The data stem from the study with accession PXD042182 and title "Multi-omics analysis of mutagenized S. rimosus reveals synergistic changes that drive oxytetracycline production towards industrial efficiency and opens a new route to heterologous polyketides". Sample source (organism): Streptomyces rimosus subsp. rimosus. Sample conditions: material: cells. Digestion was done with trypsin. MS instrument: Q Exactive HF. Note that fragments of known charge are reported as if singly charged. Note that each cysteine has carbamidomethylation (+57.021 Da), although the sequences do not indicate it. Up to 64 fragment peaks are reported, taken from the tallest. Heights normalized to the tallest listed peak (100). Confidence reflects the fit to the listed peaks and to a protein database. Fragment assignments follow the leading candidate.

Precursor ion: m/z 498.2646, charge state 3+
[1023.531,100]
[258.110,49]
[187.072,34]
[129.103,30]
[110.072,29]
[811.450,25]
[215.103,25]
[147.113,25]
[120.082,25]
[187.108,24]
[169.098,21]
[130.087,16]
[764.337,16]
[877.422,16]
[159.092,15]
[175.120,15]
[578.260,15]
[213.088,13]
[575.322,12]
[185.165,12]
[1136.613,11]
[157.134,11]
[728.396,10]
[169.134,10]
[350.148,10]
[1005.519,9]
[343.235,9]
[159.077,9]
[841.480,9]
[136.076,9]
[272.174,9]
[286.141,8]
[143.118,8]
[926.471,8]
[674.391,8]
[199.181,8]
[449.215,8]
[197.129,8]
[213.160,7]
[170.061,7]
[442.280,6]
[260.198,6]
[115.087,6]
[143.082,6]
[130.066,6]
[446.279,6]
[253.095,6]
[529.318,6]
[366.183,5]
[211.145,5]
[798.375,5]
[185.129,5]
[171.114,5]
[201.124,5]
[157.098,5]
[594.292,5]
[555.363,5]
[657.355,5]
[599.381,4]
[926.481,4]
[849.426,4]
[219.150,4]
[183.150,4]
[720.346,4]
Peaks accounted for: 110.072 (imm. H), 115.087 (internal AA-CO), 129.103 (y1-H2O), 130.087 (y1-NH3), 143.082 (internal AA), 147.113 (y1), 157.134 (internal AL-CO), 159.077 (internal DA-CO), 159.092 (imm. W), 183.150 (internal LP-CO), 185.129 (internal AL), 187.072 (internal DA), 187.108 (a2), 211.145 (internal LP), 213.088 (internal PD), 215.103 (b2), 253.095 (internal DH), 258.110 (internal DAA), 260.198 (y2), 286.141 (b3), 350.148 (internal PDH), 446.279 (y3), 449.215 (internal PDHV), 575.322 (y4), 578.260 (internal PDHVE), 674.391 (y5), 764.337 (internal PDHVEW), 811.450 (y6), 926.471 (y7), 1005.519 (y8-H2O), 1023.531 (y8), 1136.613 (y9)
Match: VDAALPDHVEWLK [0.99]
Modifications: none; Intensity explained: 68%; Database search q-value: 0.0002; Protein's organism: Streptomyces rimosus